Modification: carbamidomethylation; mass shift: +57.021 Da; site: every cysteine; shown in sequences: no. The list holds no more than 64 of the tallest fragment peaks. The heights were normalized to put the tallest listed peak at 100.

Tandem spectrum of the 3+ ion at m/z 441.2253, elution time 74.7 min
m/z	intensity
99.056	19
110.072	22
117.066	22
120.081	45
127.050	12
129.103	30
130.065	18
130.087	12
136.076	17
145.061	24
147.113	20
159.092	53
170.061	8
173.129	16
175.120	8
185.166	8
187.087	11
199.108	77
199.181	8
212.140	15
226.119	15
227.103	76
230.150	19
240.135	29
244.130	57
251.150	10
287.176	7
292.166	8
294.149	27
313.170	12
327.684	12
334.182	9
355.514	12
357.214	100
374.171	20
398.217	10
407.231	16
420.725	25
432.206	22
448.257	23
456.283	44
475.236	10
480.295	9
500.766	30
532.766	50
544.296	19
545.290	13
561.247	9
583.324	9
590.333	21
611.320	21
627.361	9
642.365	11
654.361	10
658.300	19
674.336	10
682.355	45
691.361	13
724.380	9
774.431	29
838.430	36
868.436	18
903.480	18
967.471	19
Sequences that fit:
1) GSIPEFFHIM[+15.9949]K: firm, 99%
Theoretical neutral mass: 1320.6536 Da
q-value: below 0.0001
Protein: L-aminoadipate-semialdehyde dehydrogenase-phosphopantetheinyl transferase (AASDHPPT, Q9NRN7)
Residues: 139-149
Neutral mass: 1320.654 Da
Residues the ladder does not order: G1-S2
Annotation:
y1: 147.113
y2: 294.149
y3: 407.231
y4: 544.296
y5: 691.361
y6: 838.430
y7: 967.471
y8²⁺: 532.766
y8³⁺: 355.514
b2: 145.061
y1-H2O: 129.103
y1-NH3: 130.087
y4-CH4SO: 480.295
y5-CH4SO: 627.361
y5-NH3: 674.336
y6-CH4SO: 774.431
y7-CH4SO: 903.480
y7-H2O²⁺: 475.236
y8-CH4SO²⁺: 500.766
b2-H2O: 127.050
b3-H2O: 240.135
a2: 117.066
a3: 230.150
int. PEF: 374.171
int. FHI: 398.217
int. FFH: 432.206
int. FFHI: 545.290
int. EFFH: 561.247
int. PEFFH: 658.300
Imm-H: 110.072
Imm-F: 120.081

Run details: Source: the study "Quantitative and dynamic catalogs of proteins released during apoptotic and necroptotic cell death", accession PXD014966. Sample from Homo sapiens. Conditions of this sample: time: 7 h; method: label-free. The peptides result from digestion with trypsin. Fragmentation = HCD.